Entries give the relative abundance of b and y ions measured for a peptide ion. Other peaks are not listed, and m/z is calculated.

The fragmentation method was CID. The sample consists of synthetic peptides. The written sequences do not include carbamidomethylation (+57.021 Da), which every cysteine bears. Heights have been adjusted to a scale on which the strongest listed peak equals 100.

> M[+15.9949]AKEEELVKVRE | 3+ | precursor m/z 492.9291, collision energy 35
219.080(7%) b2, 238.612(7%) b4 2+, 266.166(17%) y4 2+, 304.162(7%) y2
315.700(21%) y5 2+, 347.175(3%) b3, 372.242(41%) y6 2+, 403.230(59%) y3
424.197(7%) b7 2+, 436.764(41%) y7 2+, 473.731(21%) b8 2+, 476.217(17%) b4
501.285(14%) y8 2+, 531.325(100%) y4, 565.806(79%) y9 2+, 587.313(10%) b10 2+
605.260(21%) b5, 629.854(45%) y10 2+, 630.393(86%) y5, 665.372(31%) y11 2+
734.303(34%) b6, 743.477(7%) y6, 847.387(24%) b7, 872.520(7%) y7
946.455(10%) b8

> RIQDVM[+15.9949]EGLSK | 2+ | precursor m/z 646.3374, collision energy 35
234.145(17%) y2, 270.192(2%) b2, 347.229(3%) y3, 380.195(2%) b6 2+
398.251(6%) b3, 404.250(29%) y4, 473.227(5%) b8 2+, 513.278(100%) b4
529.769(3%) b9 2+, 533.293(6%) y5, 573.285(12%) b10 2+, 612.346(20%) b5
680.328(5%) y6, 759.382(9%) b6, 779.397(55%) y7, 888.424(25%) b7
894.424(3%) y8, 945.446(17%) b8, 1058.530(37%) b9, 1135.566(2%) y10
1145.562(20%) b10

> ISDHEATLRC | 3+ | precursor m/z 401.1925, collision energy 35
179.048(3%) y1, 201.123(3%) b2, 224.620(1%) y3 2+, 275.144(5%) y4 2+
291.630(2%) b5 2+, 327.148(2%) b6 2+, 335.150(8%) y2, 375.184(7%) y6 2+
377.672(3%) b7 2+, 434.214(10%) b8 2+, 443.714(4%) y7 2+, 448.234(9%) y3
453.209(3%) b4, 501.227(20%) y8 2+, 512.265(6%) b9 2+, 544.743(100%) y9 2+
549.281(19%) y4, 620.318(6%) y5, 653.289(1%) b6

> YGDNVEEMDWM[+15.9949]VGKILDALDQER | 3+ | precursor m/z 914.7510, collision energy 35
336.119(1%) b3, 432.220(9%) y3, 450.162(3%) b4, 547.247(11%) y4
549.230(10%) b5, 600.833(1%) y10 2+, 629.344(10%) y11 2+, 660.331(11%) y5
678.273(3%) b6, 678.878(6%) y12 2+, 731.368(22%) y6, 752.395(5%) y13 2+
807.316(4%) b7, 835.845(4%) b14 2+, 845.435(12%) y14 2+, 846.395(50%) y7
892.387(13%) b15 2+, 902.949(17%) y15 2+, 938.356(3%) b8, 948.929(6%) b16 2+
959.479(24%) y8, 968.469(26%) y16 2+, 1006.442(14%) b17 2+, 1032.990(38%) y17 2+
1041.961(5%) b18 2+, 1053.383(6%) b9, 1072.563(10%) y9, 1097.511(100%) y18 2+
1098.503(42%) b19 2+, 1147.046(17%) y19 2+, 1156.016(8%) b20 2+, 1200.658(2%) y10
1204.067(11%) y20 2+, 1220.046(2%) b21 2+, 1239.462(2%) b10, 1257.680(3%) y11
1261.581(7%) y21 2+, 1284.567(2%) b22 2+, 1290.091(3%) y22 2+, 1386.498(2%) b11
1485.566(4%) b12, 1542.588(2%) b13

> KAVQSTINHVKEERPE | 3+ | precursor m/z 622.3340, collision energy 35
200.139(1%) b2, 245.113(2%) y2, 257.653(5%) b5 2+, 299.208(5%) b3
394.201(3%) y6 2+, 401.214(6%) y3, 427.266(1%) b4, 443.735(5%) y7 2+
490.270(47%) b9 2+, 512.265(12%) y8 2+, 514.298(2%) b5, 530.257(24%) y4
539.804(43%) b10 2+, 569.286(5%) y9 2+, 603.851(28%) b11 2+, 615.346(2%) b6
659.299(30%) y5, 668.373(5%) b12 2+, 676.352(6%) y11 2+, 719.868(38%) y12 2+
728.430(5%) b7, 732.894(2%) b13 2+, 783.897(15%) y13 2+, 787.394(66%) y6
810.944(7%) b14 2+, 833.431(62%) y14 2+, 842.473(14%) b8, 859.471(4%) b15 2+
868.950(100%) y15 2+, 886.463(12%) y7, 979.532(5%) b9, 1023.522(2%) y8
1078.600(3%) b10, 1137.565(3%) y9

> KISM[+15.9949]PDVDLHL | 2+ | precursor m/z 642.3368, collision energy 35
242.186(4%) b2, 269.161(19%) y2, 329.218(1%) b3, 382.245(38%) y3
394.205(3%) b7 2+, 476.254(6%) b4, 478.231(1%) y8 2+, 497.272(9%) y4
508.260(2%) b9 2+, 521.747(3%) y9 2+, 576.790(100%) b10 2+, 578.289(6%) y10 2+
596.340(16%) y5, 688.333(13%) b6, 711.367(2%) y6, 787.402(5%) b7
808.420(31%) y7, 902.429(76%) b8, 955.455(3%) y8, 1015.513(53%) b9
1042.487(21%) y9, 1152.572(1%) b10, 1155.571(8%) y10

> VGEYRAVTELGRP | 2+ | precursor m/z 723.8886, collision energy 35
286.140(1%) b3, 329.193(2%) y3, 421.740(1%) y8 2+, 442.277(23%) y4
499.791(1%) y9 2+, 559.796(2%) b10 2+, 571.320(3%) y5, 581.322(100%) y10 2+
588.306(2%) b11 2+, 605.304(6%) b5, 645.844(3%) y11 2+, 666.357(49%) b12 2+
672.367(11%) y6, 674.354(2%) y12 2+, 771.436(7%) y7, 775.410(6%) b7
842.473(19%) y8, 876.457(3%) b8, 1005.500(33%) b9, 1118.584(7%) b10
1175.605(4%) b11

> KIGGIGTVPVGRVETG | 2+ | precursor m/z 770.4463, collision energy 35
469.313(8%) b5, 526.335(3%) b6, 561.299(1%) y5, 568.351(5%) b12 2+
592.835(2%) y12 2+, 618.321(14%) y6, 627.382(4%) b7, 682.406(21%) b14 2+
706.399(5%) y15 2+, 717.389(3%) y7, 726.451(32%) b8, 732.930(9%) b15 2+
814.442(100%) y8, 913.510(17%) y9, 922.572(4%) b10, 979.594(2%) b11
1014.558(12%) y10, 1071.579(38%) y11, 1135.695(1%) b12, 1184.663(5%) y12
1241.685(4%) y13, 1298.706(28%) y14, 1411.790(7%) y15

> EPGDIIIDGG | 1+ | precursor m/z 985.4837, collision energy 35
399.151(9%) b4, 474.256(23%) y5, 512.235(27%) b5, 587.340(9%) y6
625.319(68%) b6, 702.367(9%) y7, 738.403(86%) b7, 759.388(14%) y8
853.430(100%) b8, 856.441(9%) y9, 910.452(45%) b9